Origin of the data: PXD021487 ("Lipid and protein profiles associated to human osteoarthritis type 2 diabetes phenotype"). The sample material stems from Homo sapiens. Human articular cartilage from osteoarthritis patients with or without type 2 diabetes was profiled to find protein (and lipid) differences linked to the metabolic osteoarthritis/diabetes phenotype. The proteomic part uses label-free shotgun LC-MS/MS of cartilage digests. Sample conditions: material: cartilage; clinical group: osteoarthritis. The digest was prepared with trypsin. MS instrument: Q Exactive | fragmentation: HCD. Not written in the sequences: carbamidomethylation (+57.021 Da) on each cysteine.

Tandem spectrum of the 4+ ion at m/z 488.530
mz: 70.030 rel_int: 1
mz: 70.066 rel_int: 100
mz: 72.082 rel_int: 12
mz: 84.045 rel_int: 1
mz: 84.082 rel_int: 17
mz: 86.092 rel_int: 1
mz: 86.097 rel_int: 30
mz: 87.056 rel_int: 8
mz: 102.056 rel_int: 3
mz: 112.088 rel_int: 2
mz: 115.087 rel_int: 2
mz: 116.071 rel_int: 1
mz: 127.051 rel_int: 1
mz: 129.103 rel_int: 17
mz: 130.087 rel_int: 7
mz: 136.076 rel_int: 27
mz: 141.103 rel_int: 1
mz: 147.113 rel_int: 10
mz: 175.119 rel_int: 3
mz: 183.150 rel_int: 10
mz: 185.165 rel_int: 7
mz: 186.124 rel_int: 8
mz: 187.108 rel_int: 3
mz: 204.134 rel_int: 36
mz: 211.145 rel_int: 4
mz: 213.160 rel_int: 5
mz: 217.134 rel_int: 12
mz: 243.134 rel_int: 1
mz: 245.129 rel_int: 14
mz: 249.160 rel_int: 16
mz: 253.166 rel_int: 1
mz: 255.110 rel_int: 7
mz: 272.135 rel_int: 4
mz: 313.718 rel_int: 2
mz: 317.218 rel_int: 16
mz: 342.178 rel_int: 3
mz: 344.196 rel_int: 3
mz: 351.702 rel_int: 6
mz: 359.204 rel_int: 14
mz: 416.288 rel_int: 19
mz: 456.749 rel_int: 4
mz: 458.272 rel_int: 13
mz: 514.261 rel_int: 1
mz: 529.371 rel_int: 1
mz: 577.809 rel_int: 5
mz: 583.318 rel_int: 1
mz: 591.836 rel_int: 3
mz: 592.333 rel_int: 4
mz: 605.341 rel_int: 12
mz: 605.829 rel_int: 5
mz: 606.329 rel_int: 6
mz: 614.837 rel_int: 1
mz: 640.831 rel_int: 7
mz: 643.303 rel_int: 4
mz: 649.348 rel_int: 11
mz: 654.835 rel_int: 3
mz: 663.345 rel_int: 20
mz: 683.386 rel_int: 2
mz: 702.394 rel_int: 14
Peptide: DRIEEIRLEGNPIVLGK, probability 0.99
Mods: none; Matched intensity: 67%; Cleavages seen: 12 of 16; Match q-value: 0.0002; Taxon: Homo sapiens; Neutral mass: 1950.091 Da; Residues whose order the peaks leave open: D1-R2, I3-E4, I6-R7, L8-E9
Fragment annotation: 70.066: imm. P, 204.134: y2, 86.097: imm. L/I, 663.345: b11(2+), 416.288: y4, 129.103: y1-18, 84.082: imm. K-17, 317.218: y3, 72.082: imm. V, 183.150: int(PI-28), 147.113: y1, 87.056: imm. N, 186.124: y2-18, 255.110: b2-17, 185.165: int(IV-28), 130.087: y1-17, 606.329: b10(2+), 213.160: int(IV), 577.809: b9(2+), 211.145: int(PI), 643.303: b5, 456.749: b7(2+), 272.135: b2, 102.056: imm. E, 654.835: b11-17(2+), 187.108: y2-17, 112.088: imm. R-17, 313.718: y6(2+), 529.371: y5, 514.261: b4, 243.134: int(IE), 84.045: imm. E-18